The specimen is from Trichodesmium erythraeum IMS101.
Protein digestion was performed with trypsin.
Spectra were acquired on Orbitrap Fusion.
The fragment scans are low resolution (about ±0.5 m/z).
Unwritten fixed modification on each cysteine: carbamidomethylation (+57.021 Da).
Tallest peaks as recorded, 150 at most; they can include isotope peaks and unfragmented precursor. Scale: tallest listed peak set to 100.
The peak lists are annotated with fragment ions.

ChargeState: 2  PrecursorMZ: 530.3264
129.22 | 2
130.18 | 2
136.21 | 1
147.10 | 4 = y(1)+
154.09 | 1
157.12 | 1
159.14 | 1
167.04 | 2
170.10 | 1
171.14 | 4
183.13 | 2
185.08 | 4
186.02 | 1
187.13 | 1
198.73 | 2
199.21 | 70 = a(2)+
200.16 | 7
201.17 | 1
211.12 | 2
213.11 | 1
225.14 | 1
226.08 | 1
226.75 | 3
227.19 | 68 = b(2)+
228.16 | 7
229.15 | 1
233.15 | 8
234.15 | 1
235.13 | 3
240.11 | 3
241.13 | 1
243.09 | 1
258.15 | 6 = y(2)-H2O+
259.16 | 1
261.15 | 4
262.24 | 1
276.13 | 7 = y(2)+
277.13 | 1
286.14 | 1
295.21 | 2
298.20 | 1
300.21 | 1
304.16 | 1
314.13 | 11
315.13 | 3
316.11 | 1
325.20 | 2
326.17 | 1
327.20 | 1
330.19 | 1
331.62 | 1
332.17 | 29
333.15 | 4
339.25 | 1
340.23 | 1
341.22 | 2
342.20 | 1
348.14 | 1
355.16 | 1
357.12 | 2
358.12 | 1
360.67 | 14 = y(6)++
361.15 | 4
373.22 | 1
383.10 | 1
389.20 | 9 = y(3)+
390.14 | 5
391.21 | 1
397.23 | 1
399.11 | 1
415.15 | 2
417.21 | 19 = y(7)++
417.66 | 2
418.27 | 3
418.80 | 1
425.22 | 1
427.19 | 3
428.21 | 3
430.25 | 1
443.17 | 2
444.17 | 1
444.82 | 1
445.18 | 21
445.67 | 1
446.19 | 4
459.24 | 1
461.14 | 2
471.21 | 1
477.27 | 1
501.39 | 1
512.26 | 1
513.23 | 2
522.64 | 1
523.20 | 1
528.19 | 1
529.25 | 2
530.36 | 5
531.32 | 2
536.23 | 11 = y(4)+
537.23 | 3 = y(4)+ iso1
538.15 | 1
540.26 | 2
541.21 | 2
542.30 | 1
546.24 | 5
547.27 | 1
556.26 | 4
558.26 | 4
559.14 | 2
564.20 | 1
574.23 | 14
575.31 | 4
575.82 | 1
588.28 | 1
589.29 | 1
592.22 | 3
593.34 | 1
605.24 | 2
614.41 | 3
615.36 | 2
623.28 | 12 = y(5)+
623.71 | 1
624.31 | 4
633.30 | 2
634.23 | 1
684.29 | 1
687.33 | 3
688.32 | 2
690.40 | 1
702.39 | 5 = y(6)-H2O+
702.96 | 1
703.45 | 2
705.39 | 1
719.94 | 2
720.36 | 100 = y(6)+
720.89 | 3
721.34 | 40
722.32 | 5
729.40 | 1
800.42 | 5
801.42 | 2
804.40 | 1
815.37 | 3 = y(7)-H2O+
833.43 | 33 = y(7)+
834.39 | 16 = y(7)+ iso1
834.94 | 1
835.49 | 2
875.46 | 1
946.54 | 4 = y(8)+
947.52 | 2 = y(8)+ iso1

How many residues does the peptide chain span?
9 residues.

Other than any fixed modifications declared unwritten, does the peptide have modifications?
No, none.

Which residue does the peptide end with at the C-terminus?
It is lysine (K).

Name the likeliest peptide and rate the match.
  ILIPSFIEK 99%

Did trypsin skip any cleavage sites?
No missed sites.

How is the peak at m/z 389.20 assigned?
Ion y(3)+ is the peak at m/z 389.20: the last 3 residues (IEK), charge 1+.